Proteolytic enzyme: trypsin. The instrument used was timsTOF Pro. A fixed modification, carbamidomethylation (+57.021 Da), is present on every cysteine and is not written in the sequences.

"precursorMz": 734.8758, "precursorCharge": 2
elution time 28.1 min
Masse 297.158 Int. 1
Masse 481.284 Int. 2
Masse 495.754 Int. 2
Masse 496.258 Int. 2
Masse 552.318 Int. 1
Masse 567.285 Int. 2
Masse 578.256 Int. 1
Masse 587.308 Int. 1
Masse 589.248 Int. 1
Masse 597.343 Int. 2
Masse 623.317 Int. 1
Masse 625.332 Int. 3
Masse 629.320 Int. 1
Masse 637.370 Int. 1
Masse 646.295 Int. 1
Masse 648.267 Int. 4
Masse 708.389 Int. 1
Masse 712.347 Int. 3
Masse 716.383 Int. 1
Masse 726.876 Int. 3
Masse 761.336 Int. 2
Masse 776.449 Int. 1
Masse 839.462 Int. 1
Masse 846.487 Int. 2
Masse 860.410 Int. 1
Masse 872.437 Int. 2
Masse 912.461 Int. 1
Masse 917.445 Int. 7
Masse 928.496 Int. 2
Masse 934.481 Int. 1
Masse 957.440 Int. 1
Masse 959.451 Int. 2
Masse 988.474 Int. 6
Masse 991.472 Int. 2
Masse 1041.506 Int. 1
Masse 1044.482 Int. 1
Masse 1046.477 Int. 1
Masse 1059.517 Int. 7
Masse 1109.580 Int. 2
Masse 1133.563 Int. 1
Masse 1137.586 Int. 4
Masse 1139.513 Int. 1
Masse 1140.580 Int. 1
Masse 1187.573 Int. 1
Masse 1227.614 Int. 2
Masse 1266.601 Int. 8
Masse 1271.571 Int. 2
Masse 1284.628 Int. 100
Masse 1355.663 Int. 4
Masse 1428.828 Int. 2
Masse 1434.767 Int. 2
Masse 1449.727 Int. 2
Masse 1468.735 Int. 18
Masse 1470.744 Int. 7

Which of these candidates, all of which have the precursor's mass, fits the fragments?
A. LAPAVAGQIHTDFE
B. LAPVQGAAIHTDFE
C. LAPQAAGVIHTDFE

Answer: C

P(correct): 99%
Interpreted peaks: 297.158 [internal APQ] | 481.284 [b5] | 552.318 [b6] | 648.267 [y5] | 860.410 [y7] | 917.445 [y8] | 988.474 [y9] | 1041.506 [y10-H2O] | 1059.517 [y10] | 1187.573 [y11] | 1266.601 [y12-H2O] | 1284.628 [y12] | 1355.663 [y13]